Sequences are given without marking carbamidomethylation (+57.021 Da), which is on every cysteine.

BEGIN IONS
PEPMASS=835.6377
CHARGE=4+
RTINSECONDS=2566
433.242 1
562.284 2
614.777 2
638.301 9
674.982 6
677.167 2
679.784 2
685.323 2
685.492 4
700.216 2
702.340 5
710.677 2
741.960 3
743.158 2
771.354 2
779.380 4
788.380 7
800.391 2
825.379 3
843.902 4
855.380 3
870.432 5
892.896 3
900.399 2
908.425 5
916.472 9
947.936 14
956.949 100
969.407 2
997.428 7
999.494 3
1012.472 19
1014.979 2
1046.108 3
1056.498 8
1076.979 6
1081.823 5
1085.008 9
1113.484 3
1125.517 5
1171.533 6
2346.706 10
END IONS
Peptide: VSQGSKDPAEGDGAQPEETPRDGDKPEETQGK
P(correct): 90%
Formula: C135H215N41O58
Precursor error: +2.5 ppm
Share of listed intensity explained: 73%
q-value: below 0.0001
Taxon: Homo sapiens
Neutral mass: 3338.522 Da
Order not fixed by the main ion series: V1-D7, P8-A9, E10-G11, A14-Q15, T19-D24, P26-E27, T29-K32
Fragment matches: 433.24 is y(4); 562.28 is y(5); 788.38 is y(7); 916.47 is y(8); 779.38 is y(14)^2; 843.90 is y(15)^2; 908.43 is y(16)^2; 956.95 is y(17)^2; 638.30 is y(17)^3; 1085.01 is y(20)^2; 702.34 is b(7); 870.43 is b(9); 1056.50 is b(11); 1171.53 is b(12); 614.78 is b(13)^2; 771.35 is y(7)-NH3; 947.94 is y(17)-H2O^2; 1012.47 is y(18)-NH3^2; 685.32 is b(7)-NH3

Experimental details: Species in the dataset: Homo sapiens and Toxoplasma gondii RH. Protein digestion was performed with trypsin. Spectra were acquired on Q Exactive HF.